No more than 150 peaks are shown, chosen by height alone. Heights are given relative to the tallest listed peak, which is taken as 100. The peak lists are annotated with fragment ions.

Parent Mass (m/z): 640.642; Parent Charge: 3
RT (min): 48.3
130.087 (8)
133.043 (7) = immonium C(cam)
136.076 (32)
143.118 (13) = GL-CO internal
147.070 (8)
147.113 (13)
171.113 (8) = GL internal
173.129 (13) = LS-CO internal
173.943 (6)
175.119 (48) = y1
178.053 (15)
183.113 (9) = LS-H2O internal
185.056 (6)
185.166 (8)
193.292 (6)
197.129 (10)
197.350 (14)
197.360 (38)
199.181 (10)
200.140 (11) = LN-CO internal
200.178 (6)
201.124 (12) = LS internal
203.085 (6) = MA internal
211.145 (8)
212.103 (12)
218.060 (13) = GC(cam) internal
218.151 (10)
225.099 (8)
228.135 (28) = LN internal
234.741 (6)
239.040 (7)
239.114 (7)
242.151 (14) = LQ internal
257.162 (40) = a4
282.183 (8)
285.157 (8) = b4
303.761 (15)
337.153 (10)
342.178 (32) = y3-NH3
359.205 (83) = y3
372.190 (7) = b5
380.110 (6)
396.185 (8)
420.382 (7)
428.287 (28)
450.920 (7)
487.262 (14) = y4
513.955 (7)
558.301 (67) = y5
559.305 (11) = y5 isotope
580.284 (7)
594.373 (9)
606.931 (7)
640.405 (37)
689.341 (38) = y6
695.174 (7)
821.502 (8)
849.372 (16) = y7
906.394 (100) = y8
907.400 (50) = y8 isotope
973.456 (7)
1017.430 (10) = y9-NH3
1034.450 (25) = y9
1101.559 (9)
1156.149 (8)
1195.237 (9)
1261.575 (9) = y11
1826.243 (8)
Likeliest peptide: GGGLSSSLNLQGC(cam)MAQPSR
Confidence: 99%
Runners-up: none
Modified residues: carbamidomethylation on C13
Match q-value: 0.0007
Neutral mass: 1918.904 Da
Order not fixed by the main ion series: G1-L4, S6-L8, N9-L10, P17-S18

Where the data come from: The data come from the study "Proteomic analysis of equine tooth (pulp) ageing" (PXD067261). Organism of origin: Equus caballus. Recorded for this sample: material: dental pulp of cheek tooth; extract: guanidine hydrochloride extract. Digested with trypsin. These spectra were measured on Q Exactive HF.